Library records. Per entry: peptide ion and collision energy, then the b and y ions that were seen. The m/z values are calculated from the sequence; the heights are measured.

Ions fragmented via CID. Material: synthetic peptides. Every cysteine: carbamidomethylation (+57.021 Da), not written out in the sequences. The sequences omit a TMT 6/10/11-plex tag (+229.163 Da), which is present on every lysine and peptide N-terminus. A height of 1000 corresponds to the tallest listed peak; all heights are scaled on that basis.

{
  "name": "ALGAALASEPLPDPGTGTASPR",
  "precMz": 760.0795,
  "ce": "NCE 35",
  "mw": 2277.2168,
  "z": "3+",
  "moz": [272.172, 301.207, 345.182, 359.204, 414.291, 422.220, 430.241, 471.313, 479.733, 528.259, 531.289, 542.350, 584.801, 588.310, 613.387, 633.328, 689.358, 697.849, 726.471, 741.365, 746.379, 776.884, 797.508, 833.426, 843.432, 868.944, 884.540, 904.463, 932.974, 958.459, 989.516, 1013.583, 1055.512, 1168.596, 1223.720, 1265.648, 1435.799],
  "i": [40, 30, 20, 50, 20, 110, 30, 20, 10, 380, 20, 50, 30, 60, 220, 1000, 80, 90, 160, 190, 110, 40, 140, 40, 130, 40, 70, 30, 30, 110, 30, 510, 340, 10, 160, 260, 30],
  "assignment": ["y2", "b1", "y7++", "y3", "b2", "y9++", "y4", "b3", "y10++", "y11++", "y5", "b4", "y12++", "y6", "b5", "y13++", "y7", "y14++", "b6", "y15++", "y8", "y16++", "b7", "y17++", "y9", "y18++", "b8", "y19++", "y20++", "y10", "y21++", "b9", "y11", "y12", "b11", "y13", "b13"]
}

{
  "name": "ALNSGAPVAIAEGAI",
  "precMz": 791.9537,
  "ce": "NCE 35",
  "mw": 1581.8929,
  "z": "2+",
  "moz": [301.207, 389.203, 414.291, 460.240, 528.334, 573.324, 644.361, 743.425, 840.478, 939.546, 1010.583, 1123.667, 1194.704],
  "i": [62, 62, 62, 250, 62, 62, 250, 750, 437, 437, 312, 1000, 187],
  "assignment": ["b1", "y4", "b2", "y5", "b3", "y6", "y7", "b6", "b7", "b8", "b9", "b10", "b11"]
}

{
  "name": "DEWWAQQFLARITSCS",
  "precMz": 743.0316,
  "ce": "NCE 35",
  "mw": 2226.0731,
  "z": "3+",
  "moz": [266.081, 345.197, 353.113, 454.160, 567.244, 591.800, 655.830, 660.319, 691.348, 723.345, 794.383, 830.925, 846.398, 877.428, 887.467, 907.467, 917.435, 937.991, 981.507, 1045.494, 1054.535, 1061.522],
  "i": [30, 10, 100, 40, 30, 10, 20, 20, 70, 260, 40, 110, 20, 20, 370, 50, 10, 1000, 290, 10, 10, 10],
  "assignment": ["y2", "b1", "y3", "y4", "y5", "y10++", "y11++", "b3", "y12++", "y6", "y7", "b11++", "b4", "y14++", "b12++", "y8", "b5", "b13++", "b14++", "b6", "y9", "b15++"]
}

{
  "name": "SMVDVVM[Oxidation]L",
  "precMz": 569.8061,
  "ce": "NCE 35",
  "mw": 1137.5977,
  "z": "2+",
  "moz": [279.137, 378.206, 448.243, 547.311, 662.338, 761.406, 860.475, 1007.510],
  "i": [441, 147, 29, 88, 59, 323, 1000, 59],
  "assignment": ["y2", "y3", "b2", "b3", "b4", "b5", "b6", "b7"]
}

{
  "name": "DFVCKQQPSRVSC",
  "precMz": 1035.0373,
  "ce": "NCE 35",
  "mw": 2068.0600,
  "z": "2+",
  "moz": [345.197, 492.266, 591.334, 608.282, 618.844, 659.859, 682.873, 705.335, 731.400, 739.874, 751.365, 774.916, 789.408, 833.393, 852.966, 862.942, 902.501, 946.017, 961.452, 1108.623, 1236.681, 1318.710, 1364.740, 1461.792, 1478.740, 1577.809, 1724.877],
  "i": [60, 40, 50, 10, 20, 10, 50, 150, 20, 50, 40, 20, 30, 30, 190, 1000, 90, 130, 40, 40, 70, 40, 160, 20, 60, 30, 60],
  "assignment": ["b1", "b2", "b3", "y5", "b6++", "y9++", "b7++", "y6", "b8++", "y10++", "b4", "b9++", "y11++", "y7", "b10++", "y12++", "b11++", "b12++", "y8", "b5", "b6", "y9", "b7", "b8", "y10", "y11", "y12"]
}

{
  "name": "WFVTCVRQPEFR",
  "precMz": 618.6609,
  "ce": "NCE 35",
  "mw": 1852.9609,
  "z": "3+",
  "moz": [322.187, 416.250, 451.230, 466.259, 546.274, 548.283, 563.318, 589.821, 596.798, 646.332, 653.850, 662.386, 676.341, 702.376, 719.867, 763.434, 766.898, 832.442, 840.432, 923.465, 1022.533],
  "i": [350, 50, 10, 20, 20, 70, 60, 100, 30, 20, 50, 60, 40, 20, 70, 30, 1000, 20, 110, 20, 10],
  "assignment": ["y2", "b1", "y3", "y7++", "y8++", "y4", "b2", "b7++", "y9++", "y10++", "b8++", "b3", "y5", "b9++", "y11++", "b4", "b10++", "y6", "b11++", "b5", "b6"]
}

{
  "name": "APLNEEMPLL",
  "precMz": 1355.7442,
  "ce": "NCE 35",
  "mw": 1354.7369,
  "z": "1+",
  "moz": [511.344, 625.387, 754.430, 883.472, 1014.513, 1055.544, 1111.566, 1224.650],
  "i": [30, 60, 140, 640, 1000, 150, 70, 310],
  "assignment": ["b3", "b4", "b5", "b6", "b7", "y9", "b8", "b9"]
}

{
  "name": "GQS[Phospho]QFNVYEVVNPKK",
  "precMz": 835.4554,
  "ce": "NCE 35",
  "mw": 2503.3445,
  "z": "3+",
  "moz": [287.192, 367.270, 376.276, 415.250, 415.797, 472.818, 522.352, 571.887, 582.249, 636.408, 710.307, 717.940, 733.534, 767.474, 824.495, 830.586, 857.376, 898.030, 944.629, 962.059, 971.419, 1043.698, 1045.558, 1065.045, 1070.487, 1109.587, 1142.766, 1233.550, 1271.809, 1362.593, 1434.872, 1461.661, 1533.940, 1560.730, 1674.773],
  "i": [70, 20, 550, 130, 560, 490, 260, 550, 120, 190, 90, 350, 180, 280, 230, 20, 110, 240, 1000, 450, 190, 420, 120, 90, 480, 50, 170, 70, 100, 100, 110, 70, 10, 90, 40],
  "assignment": ["b1", "y2++", "y1", "b2", "y3++", "y4++", "y5++", "y6++", "b3", "y7++", "b4", "y8++", "y2", "y9++", "y10++", "y3", "b5", "y11++", "y4", "y12++", "b6", "y5", "y13++", "b14++", "b7", "y14++", "y6", "b8", "y7", "b9", "y8", "b10", "y9", "b11", "b12"]
}

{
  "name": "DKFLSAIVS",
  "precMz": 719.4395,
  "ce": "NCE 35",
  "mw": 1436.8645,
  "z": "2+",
  "moz": [345.197, 481.807, 525.323, 547.345, 560.842, 617.384, 666.918, 849.523, 962.608, 1049.640, 1093.682, 1120.677, 1233.761],
  "i": [40, 90, 190, 110, 930, 550, 1000, 10, 30, 10, 40, 40, 30],
  "assignment": ["b1", "b4++", "b5++", "y8++", "b6++", "b7++", "b8++", "b3", "b4", "b5", "y8", "b6", "b7"]
}

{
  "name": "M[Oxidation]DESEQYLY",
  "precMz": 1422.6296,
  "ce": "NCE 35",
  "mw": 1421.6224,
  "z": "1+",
  "moz": [492.233, 621.275, 708.307, 837.350, 965.408, 1046.431, 1128.472, 1241.556],
  "i": [40, 40, 30, 140, 270, 10, 580, 1000],
  "assignment": ["b2", "b3", "b4", "b5", "b6", "y8", "b7", "b8"]
}

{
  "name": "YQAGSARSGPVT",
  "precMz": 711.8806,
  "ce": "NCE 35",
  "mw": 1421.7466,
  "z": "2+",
  "moz": [316.187, 373.208, 393.234, 460.240, 482.264, 515.767, 521.292, 525.780, 554.291, 592.329, 602.817, 616.341, 649.351, 652.351, 687.378, 736.383, 774.410, 807.420, 831.432, 902.469, 963.521, 1030.528, 1050.553, 1107.574, 1204.627],
  "i": [66, 33, 558, 66, 541, 33, 705, 180, 246, 394, 328, 98, 246, 1000, 164, 246, 115, 262, 558, 672, 66, 492, 16, 49, 98],
  "assignment": ["y3", "y4", "b1", "y5", "b7++", "y11++", "b2", "b8++", "b9++", "b3", "b10++", "y6", "b4", "b11++", "y7", "b5", "y8", "b6", "y9", "y10", "b7", "y11", "b8", "b9", "b10"]
}

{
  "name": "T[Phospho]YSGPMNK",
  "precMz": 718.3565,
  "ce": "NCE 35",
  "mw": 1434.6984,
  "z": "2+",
  "moz": [359.710, 376.276, 388.220, 411.184, 431.736, 490.319, 513.268, 574.248, 621.359, 661.280, 775.433, 815.354, 862.465, 946.394, 1025.529, 1060.437],
  "i": [30, 440, 40, 440, 80, 330, 90, 170, 320, 880, 650, 20, 510, 100, 1000, 210],
  "assignment": ["y4++", "y1", "y5++", "b1", "y6++", "y2", "y7++", "b2", "y3", "b3", "y5", "b5", "y6", "b6", "y7", "b7"]
}